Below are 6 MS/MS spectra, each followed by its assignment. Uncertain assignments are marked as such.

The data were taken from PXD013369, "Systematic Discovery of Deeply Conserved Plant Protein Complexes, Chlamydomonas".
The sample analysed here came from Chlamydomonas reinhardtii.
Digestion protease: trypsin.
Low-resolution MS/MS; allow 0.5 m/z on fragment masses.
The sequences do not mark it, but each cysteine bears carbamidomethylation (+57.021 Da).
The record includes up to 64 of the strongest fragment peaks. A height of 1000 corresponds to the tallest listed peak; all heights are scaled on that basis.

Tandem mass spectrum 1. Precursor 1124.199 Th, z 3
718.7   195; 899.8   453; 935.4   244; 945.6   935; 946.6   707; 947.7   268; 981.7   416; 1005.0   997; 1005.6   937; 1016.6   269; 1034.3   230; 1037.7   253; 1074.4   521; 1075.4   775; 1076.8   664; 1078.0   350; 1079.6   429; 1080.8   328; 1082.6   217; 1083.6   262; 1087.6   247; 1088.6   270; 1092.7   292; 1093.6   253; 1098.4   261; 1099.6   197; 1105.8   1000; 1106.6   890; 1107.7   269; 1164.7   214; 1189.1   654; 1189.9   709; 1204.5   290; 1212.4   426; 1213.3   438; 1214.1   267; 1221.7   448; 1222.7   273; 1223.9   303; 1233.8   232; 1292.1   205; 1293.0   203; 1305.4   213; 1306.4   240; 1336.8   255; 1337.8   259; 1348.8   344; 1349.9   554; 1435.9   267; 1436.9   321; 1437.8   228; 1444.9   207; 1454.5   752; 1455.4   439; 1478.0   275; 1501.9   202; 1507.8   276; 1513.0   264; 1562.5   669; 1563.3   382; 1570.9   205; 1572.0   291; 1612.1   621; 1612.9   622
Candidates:
1. FNLSPLSYDALDYASGFASDQ(+0.98)CPEGFVAVVK selected as M+2 (fair)
Measured neutral mass: 3369.575 Da (M+2 peak)
Peak labels: {"899.8": "y17^2+", "935.4": "y18^2+", "945.6": "y9", "946.6": "y9 M+1", "1037.7": "b9", "1074.4": "y20^2+", "1087.6": "y10-18", "1088.6": "y10-17", "1105.8": "y10", "1106.6": "y10 M+1", "1221.7": "b11", "1222.7": "b11 M+1", "1336.8": "b12", "1337.8": "b12 M+1", "1349.9": "y12", "1436.9": "y13", "1437.8": "y13 M+1", "1454.5": "y27^2+", "1507.8": "y14", "1513.0": "b28^2+", "1562.5": "b29^2+", "1570.9": "b14", "1612.1": "b30^2+"}

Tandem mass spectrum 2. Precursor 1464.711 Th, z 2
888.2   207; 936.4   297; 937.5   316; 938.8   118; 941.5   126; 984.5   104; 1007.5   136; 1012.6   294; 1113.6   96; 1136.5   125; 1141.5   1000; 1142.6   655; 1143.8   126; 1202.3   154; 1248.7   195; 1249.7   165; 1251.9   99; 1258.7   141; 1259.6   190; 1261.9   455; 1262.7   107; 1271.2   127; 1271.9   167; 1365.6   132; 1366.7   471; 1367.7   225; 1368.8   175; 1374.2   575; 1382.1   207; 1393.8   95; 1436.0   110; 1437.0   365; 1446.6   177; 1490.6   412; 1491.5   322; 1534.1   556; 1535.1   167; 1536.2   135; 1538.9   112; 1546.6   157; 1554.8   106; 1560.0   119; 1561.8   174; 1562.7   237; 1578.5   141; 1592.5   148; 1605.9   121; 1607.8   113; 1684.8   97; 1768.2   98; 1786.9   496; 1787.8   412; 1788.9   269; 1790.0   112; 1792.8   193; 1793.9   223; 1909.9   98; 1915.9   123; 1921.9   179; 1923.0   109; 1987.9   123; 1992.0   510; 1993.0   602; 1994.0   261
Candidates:
1. RVEQAAQSAAEPQPDTLGAAPEGQPFVY selected as M+1 (tentative)
2. RVEQAAQSAAEPQ(+0.98)PDTLGAAPEGQPFVY (speculative)
3. RVEQAAQSAAEPQPDTLGAAPEGQ(+0.98)PFVY (speculative)
Source protein: Ribosomal protein S1 homologue (S1, Q70DX8)
Measured neutral mass: 2927.407 Da (M+1 peak)
Peak labels for the first candidate: {"936.4": "y8", "941.5": "b9", "984.5": "a10", "1007.5": "y9", "1012.6": "b10", "1113.6": "a11", "1141.5": "b11", "1142.6": "b11 M+1", "1202.3": "b24^2+", "1248.7": "y12", "1249.7": "y12 M+1", "1366.7": "b13", "1367.7": "b13 M+1", "1446.6": "b14-17 or y14-18", "1561.8": "y15", "1786.9": "y17", "1787.8": "y17 M+1", "1792.8": "b17", "1793.9": "b17 M+1", "1915.9": "y18", "1992.0": "b20", "1993.0": "b20 M+1"}

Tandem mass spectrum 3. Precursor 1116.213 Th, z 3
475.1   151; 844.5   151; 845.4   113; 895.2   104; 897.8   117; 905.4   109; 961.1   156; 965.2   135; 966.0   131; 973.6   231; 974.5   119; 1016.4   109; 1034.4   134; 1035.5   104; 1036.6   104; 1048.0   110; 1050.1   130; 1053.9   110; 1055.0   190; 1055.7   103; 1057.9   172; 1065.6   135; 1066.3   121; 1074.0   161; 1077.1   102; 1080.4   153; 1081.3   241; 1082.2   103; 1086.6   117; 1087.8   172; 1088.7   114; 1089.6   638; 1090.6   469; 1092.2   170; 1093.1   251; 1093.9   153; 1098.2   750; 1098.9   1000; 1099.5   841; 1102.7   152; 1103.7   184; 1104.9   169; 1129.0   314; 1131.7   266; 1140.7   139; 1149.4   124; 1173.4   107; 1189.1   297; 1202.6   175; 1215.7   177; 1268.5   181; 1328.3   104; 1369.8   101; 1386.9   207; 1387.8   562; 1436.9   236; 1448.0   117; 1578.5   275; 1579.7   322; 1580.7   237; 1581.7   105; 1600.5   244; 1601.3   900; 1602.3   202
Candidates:
1. AGMM(+15.99)SYFTEDGLCVPATVIALEEGNVVTQVK selected as M+1 (tentative)
2. AGM(+15.99)MSYFTEDGLCVPATVIALEEGNVVTQVK selected as M+1 (tentative)
Source protein: Large ribosomal subunit protein uL3c (CHLRE_48g761197v5, A8JE35)
Measured neutral mass: 3345.617 Da (M+1 peak)
Peak labels for the first candidate: {"475.1": "y4", "844.5": "y8", "905.4": "b8", "973.6": "y9", "974.5": "y9 M+1", "1016.4": "b9-18", "1034.4": "b9", "1035.5": "b9 M+1", "1066.3": "b20^2+", "1098.9": "y21^2+", "1102.7": "y10", "1149.4": "b10", "1215.7": "y11", "1328.3": "b25-18^2+", "1386.9": "b26^2+", "1578.5": "b14", "1579.7": "b14 M+1", "1600.5": "b30^2+ or y29-18^2+"}

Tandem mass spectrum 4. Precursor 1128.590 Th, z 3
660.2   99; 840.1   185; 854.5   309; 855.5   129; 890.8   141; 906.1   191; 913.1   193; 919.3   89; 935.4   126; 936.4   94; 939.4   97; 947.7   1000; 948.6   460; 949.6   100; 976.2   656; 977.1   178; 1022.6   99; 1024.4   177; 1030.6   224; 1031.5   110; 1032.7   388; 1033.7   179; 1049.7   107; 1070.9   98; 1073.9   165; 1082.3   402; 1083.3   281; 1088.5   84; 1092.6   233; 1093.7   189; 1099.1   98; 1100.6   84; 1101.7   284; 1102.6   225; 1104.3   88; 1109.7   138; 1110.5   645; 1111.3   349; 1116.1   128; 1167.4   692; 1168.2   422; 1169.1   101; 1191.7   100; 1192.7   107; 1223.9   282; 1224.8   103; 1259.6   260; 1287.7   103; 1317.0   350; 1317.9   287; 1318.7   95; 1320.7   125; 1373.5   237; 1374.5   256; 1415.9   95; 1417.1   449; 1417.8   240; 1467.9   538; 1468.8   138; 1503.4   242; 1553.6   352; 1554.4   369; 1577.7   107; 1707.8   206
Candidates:
1. YLTATSLDALGIVIGNTPSSGTDIN(+0.98)QPIHDLGK selected as M+1 (tentative)
2. YLTATSLDALGIVIGNTPSSGTDINQ(+0.98)PIHDLGK selected as M+1 (speculative)
3. YLTATSLDALGIVIGN(+0.98)TPSSGTDINQPIHDLGK selected as M+1 (speculative)
Source protein: WSC domain-containing protein (CHLRE_04g222402v5, A0A2K3DUC6)
Measured neutral mass: 3382.748 Da (M+1 peak)
Peak labels for the first candidate: {"890.8": "y17^2+", "947.7": "y18^2+", "976.2": "y19^2+", "1022.6": "y9", "1049.7": "b10", "1082.3": "y21^2+", "1088.5": "b11-18", "1167.4": "y23^2+", "1259.6": "y25^2+", "1317.0": "y26^2+", "1417.1": "y28^2+", "1467.9": "y29^2+", "1503.4": "y30^2+", "1553.6": "y31^2+"}

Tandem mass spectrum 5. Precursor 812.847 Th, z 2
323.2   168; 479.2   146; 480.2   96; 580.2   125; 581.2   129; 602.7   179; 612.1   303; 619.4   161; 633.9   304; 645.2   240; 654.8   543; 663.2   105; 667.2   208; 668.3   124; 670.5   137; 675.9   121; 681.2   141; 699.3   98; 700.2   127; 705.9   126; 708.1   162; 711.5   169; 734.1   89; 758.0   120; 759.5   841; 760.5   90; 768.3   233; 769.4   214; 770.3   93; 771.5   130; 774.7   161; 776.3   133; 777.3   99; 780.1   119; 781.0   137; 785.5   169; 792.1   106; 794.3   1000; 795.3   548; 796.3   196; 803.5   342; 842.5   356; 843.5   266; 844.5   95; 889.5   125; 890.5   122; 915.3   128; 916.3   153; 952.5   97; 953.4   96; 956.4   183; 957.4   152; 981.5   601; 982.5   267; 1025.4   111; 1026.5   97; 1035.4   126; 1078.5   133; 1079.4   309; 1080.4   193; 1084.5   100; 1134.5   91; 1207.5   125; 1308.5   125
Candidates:
1. DSITQYM(+15.99)TSTGCSR selected as M+2 (good)
Formula: C63H103N19O27S2
Bond coverage: 6 of 13
Source protein: WSC domain-containing protein (CHLRE_04g222402v5, A0A2K3DUC6)
Measured neutral mass: 1623.679 Da (M+2 peak)
Peak labels: {"479.2": "y4", "580.2": "y5", "667.2": "y6", "768.3": "y7", "915.3": "y8", "956.4": "b8", "1025.4": "b9-18", "1078.5": "y9"}

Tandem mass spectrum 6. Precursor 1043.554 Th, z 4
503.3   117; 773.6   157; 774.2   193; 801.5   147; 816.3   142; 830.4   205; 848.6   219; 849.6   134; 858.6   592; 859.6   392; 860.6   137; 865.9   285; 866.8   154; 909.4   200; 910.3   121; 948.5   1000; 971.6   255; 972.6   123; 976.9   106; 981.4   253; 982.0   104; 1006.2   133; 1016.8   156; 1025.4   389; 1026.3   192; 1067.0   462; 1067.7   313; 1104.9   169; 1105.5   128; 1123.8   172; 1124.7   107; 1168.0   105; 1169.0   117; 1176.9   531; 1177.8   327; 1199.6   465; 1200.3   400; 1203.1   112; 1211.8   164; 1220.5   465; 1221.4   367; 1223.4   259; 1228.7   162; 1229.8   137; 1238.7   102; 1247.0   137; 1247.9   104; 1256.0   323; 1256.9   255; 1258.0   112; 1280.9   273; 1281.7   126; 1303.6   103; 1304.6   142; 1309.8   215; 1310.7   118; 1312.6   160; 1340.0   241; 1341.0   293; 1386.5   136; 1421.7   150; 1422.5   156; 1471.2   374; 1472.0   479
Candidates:
1. VVIDHNAVPIFVQLLASPN(+0.98)DDVREQAVWALGNIAGDSPK selected as M+2 (tentative)
2. VVIDHNAVPIFVQLLASPNDDVREQAVWALGNIAGDSPK selected as M+3 (speculative)
3. VVIDHNAVPIFVQLLASPNDDVREQ(+0.98)AVWALGNIAGDSPK selected as M+2 (speculative)
Measured neutral mass: 4170.187 Da (M+2 peak)
Peak labels for the first candidate: {"503.3": "y5", "773.6": "b14^2+", "801.5": "y8", "830.4": "b15^2+ or b8-18", "848.6": "b8", "849.6": "b8 M+1", "858.6": "y9", "859.6": "y9 M+1", "865.9": "b16^2+", "909.4": "b17^2+", "948.5": "b26^3+", "971.6": "y10", "972.6": "y10 M+1", "1006.2": "b19-18^2+", "1067.0": "b29^3+", "1104.9": "b30^3+", "1176.9": "y22^2+", "1199.6": "b33^3+", "1211.8": "y23-18^2+ or y12-17", "1220.5": "y23^2+", "1228.7": "y12", "1229.8": "y12 M+1", "1256.0": "y24^2+", "1309.8": "y13-18 or b37^3+", "1312.6": "y25^2+", "1386.5": "b25^2+", "1421.7": "b26^2+", "1471.2": "b27^2+"}